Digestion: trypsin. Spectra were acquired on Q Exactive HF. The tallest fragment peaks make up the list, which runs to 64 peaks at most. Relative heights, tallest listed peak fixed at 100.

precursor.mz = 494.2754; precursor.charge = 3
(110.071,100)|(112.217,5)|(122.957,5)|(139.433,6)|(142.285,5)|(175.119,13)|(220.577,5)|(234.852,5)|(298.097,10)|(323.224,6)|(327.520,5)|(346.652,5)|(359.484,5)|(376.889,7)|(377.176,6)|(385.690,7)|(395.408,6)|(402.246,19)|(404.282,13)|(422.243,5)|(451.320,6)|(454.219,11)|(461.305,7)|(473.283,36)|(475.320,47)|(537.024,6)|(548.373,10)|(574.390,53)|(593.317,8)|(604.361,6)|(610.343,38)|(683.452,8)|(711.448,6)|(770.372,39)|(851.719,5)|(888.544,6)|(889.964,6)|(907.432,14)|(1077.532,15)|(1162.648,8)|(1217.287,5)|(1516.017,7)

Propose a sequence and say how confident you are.
[+304.2071]-VAVHC[+57.0215]HAGLGR
ID confidence: very strong

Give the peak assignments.
y1: 175.119
y4: 402.246
y5: 473.283
y6: 610.343
y7: 770.372
y7^2+: 385.690
y8: 907.432
y8^2+: 454.219
y10: 1077.532
b1: 404.282
b2: 475.320
b3: 574.390
b4: 711.448
y6-NH3: 593.317
y7-NH3^2+: 377.176
a4: 683.452
int. HC[+57.0215]: 298.097
imm. H: 110.071

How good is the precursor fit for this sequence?
The deviation from the calculated m/z of 494.2757 is -0.7 ppm.

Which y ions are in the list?
y1, y4, y5, y6, y7, y8 and y10.

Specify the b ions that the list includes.
b1, b2, b3 and b4.